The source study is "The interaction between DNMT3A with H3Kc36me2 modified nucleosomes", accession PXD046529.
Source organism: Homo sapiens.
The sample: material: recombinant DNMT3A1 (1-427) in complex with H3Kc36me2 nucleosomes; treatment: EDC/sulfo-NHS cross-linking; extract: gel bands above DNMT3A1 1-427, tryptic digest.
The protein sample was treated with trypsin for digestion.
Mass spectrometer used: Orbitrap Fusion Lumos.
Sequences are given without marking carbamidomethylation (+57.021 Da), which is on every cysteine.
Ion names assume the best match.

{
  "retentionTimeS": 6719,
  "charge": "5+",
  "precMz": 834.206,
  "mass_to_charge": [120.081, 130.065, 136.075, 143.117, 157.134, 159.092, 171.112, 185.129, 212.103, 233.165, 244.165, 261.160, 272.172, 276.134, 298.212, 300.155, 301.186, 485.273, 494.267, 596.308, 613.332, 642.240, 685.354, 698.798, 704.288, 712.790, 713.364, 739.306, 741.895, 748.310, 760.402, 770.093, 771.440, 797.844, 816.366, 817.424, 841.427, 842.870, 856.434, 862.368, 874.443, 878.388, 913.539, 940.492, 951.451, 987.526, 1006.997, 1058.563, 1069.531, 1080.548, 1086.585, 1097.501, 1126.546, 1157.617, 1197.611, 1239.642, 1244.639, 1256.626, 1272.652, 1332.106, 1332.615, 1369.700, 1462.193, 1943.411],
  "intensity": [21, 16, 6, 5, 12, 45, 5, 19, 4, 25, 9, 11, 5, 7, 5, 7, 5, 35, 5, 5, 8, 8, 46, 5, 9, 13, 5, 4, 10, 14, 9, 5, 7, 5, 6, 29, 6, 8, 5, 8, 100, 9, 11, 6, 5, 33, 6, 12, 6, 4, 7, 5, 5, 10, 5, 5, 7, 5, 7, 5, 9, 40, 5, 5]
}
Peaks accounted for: nothing assigned
Candidate peptides: unknown
Neutral mass: 4165.994 Da